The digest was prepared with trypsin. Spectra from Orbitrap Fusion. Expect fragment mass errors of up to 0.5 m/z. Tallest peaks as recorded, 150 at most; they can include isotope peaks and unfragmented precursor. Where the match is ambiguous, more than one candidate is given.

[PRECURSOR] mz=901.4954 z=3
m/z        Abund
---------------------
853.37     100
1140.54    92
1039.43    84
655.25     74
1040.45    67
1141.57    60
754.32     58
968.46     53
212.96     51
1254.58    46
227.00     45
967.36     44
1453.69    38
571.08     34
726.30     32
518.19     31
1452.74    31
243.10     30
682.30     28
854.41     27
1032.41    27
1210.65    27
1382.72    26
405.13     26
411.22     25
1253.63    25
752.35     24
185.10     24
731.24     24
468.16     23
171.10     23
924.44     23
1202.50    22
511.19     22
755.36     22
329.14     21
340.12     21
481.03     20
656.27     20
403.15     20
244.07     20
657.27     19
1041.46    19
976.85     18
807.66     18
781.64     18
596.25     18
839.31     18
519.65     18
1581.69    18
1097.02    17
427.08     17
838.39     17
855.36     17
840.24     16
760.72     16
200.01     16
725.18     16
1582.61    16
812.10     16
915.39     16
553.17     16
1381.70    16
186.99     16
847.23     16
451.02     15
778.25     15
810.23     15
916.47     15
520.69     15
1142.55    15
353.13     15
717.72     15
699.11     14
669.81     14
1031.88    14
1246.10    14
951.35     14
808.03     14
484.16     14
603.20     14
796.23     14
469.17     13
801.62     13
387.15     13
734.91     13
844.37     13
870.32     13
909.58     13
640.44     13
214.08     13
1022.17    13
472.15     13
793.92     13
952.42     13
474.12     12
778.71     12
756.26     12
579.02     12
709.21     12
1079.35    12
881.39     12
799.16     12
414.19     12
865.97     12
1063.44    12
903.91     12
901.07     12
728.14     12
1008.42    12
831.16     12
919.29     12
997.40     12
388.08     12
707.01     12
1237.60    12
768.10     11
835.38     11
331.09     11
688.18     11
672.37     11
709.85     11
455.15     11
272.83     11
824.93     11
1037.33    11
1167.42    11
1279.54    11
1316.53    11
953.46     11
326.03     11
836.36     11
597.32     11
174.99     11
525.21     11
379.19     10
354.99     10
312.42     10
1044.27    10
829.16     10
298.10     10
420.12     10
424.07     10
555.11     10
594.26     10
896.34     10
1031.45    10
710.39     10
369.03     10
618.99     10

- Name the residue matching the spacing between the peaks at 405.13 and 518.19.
  That is a gap of 113.06, so it matches leucine or isoleucine (L/I) (residue mass 113.08).

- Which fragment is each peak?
  174.99 (y1 +R); 405.13 (y3 +TE); 518.19 (y4 +L); 655.25 (y5 +H); 754.32 (y6 +V); 853.37 (y7 +V); 952.42 (y8 +V); 1039.43 (y9 +S); 1140.54 (y10 +T); 1253.63 (y11 +L); 1381.70 (y12 +Q); 1452.74 (y13 +A); 1581.69 (y14 +E); 1097.02 (y19 2+); 212.96 (b2 +VL); 1008.42 (b9); 387.15 (y3-H2O); 835.38 (y7-H2O); 185.10 (a2); 656.27 (y5 isotope); 755.36 (y6 isotope); 854.41 (y7 isotope); 1141.57 (y10 isotope); 1582.61 (y14 isotope)

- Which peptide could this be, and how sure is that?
  VLAPEIQQELEAQLTSVVVHLTER
Conf.: 0.99
Other contenders: nothing close

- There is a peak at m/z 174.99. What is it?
  m/z 174.99 is labelled y1, which refers to the last residue (R), charge 1+.